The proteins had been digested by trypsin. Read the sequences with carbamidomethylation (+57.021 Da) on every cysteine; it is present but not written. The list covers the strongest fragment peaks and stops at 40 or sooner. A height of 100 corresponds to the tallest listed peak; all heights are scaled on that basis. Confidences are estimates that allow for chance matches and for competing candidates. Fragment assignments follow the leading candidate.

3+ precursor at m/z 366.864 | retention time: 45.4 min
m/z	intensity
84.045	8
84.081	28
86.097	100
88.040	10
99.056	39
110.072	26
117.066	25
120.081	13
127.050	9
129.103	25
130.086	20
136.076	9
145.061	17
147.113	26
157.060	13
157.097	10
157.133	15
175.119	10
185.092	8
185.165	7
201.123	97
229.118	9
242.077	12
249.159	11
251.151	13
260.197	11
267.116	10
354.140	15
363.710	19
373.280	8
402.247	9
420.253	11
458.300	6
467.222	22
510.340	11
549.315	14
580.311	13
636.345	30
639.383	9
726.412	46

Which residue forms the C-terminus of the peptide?
K, that is, lysine.

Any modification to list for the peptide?
Negative.

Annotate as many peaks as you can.
147.11 y1 +K | 260.20 y2 +L | 373.28 y3 +L | 510.34 y4 +H | 639.38 y5 +E | 726.41 y6 +S | 363.71 y6++ | 420.25 y7++ +I | 145.06 b2 +GS | 129.10 y1-H2O | 130.09 y1-NH3 | 127.05 b2-H2O | 242.08 b3-H2O | 117.07 a2 | 201.12 internal IS | 229.12 internal DI | 251.15 internal HL | 354.14 internal SEH | 467.22 internal ISEH | 84.05 imm E-H2O | 84.08 imm K-NH3 | 86.10 imm L/I | 88.04 imm D | 110.07 imm H

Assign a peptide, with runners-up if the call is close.
1. GSDISEHLLK (almost certain, 99%)

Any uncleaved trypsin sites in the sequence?
The peptide contains none.